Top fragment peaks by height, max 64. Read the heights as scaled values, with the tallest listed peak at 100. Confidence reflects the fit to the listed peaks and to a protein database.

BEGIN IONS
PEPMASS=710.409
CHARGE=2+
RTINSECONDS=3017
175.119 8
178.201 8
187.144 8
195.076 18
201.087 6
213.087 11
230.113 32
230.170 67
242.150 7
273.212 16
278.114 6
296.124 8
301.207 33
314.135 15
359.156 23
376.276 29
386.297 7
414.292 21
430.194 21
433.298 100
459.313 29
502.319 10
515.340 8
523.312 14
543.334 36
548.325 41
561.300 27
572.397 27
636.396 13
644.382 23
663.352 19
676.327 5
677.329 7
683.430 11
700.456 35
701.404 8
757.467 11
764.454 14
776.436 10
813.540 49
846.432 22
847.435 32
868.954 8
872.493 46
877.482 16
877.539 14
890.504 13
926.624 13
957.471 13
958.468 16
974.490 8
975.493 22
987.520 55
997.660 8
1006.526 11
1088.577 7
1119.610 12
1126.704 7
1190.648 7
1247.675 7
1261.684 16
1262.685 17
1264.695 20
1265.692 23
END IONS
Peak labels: 213.087 = b2-17, 230.113 = b2, 230.170 = tag ion, 359.156 = b3, 376.276 = y1, 430.194 = b4, 459.313 = y2-64, 523.312 = y2, 572.397 = y3-64, 636.396 = y3, 700.456 = y4-64, 701.404 = prec-18^2, 764.454 = y4, 813.540 = y5-64, 877.539 = y5, 926.624 = y6-64, 997.660 = y7-64, 1126.704 = y8-64
Likeliest peptide: TQEAIIQIM[Oxidation]K[TMT6plex]
Match confidence: 90%
Molecular formula: C59[13C]4H111N14[15N]O19S | Theoretical neutral mass: 1418.8006 Da | Cleavages seen: 8 of 9 | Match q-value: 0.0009 | Source protein: Cullin-5 (Cul5, Q9D5V5) | Protein positions: 715-724

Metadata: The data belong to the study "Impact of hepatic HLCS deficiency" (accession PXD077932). Sample from Mus musculus. Conditions of this sample: run type: fraction series; material: liver; genotype: Hlcs floxed; time: 24 h fasted; tmt mix: eGFP-injected control and iCre-injected Hlcs liver knockout; fraction: 16. Digestion: trypsin. The peptide ions were fragmented by HCD; the mass spectrometer was Orbitrap Fusion Lumos.